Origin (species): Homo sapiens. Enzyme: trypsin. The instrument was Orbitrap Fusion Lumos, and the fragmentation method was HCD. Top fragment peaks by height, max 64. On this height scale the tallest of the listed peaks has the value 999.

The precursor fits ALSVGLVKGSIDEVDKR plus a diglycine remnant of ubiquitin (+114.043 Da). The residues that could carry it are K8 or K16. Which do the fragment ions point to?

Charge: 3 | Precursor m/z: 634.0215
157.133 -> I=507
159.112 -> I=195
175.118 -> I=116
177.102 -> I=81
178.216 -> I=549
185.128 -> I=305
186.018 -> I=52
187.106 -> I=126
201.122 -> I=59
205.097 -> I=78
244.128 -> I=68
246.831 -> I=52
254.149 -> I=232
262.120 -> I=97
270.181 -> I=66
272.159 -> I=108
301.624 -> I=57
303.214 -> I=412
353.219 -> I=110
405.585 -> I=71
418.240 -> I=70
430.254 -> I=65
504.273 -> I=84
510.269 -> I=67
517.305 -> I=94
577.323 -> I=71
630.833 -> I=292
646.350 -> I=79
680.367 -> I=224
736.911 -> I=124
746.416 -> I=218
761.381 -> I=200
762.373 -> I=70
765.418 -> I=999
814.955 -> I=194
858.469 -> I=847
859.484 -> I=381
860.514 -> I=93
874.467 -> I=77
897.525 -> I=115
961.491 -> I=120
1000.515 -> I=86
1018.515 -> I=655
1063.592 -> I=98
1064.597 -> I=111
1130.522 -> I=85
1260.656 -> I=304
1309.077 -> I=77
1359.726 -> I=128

The site that agrees with y2 at 303.214, y6 at 761.381 and y9 at 1018.515 is K8 and not K16. Answer: K8 (ALSVGLVK[GG]GSIDEVDKR).

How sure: 99%
Assigned peaks:
a2: 157.133
internal SV-CO: 159.112
y1: 175.118
b2: 185.128
internal SV: 187.106
internal LS: 201.122
internal DK: 244.128
b3-H2O: 254.149
internal VGL: 270.181
b3: 272.159
y2: 303.214
b4-H2O: 353.219
y3: 418.240
y4: 517.305
y10++: 630.833
y5: 646.350
y11++: 680.367
y12++: 736.911
y6: 761.381
y13++: 765.418
y14++: 814.955
y15++: 858.469
y7: 874.467
y8: 961.491
y9-H2O: 1000.515
y9: 1018.515
y10: 1260.656
y11: 1359.726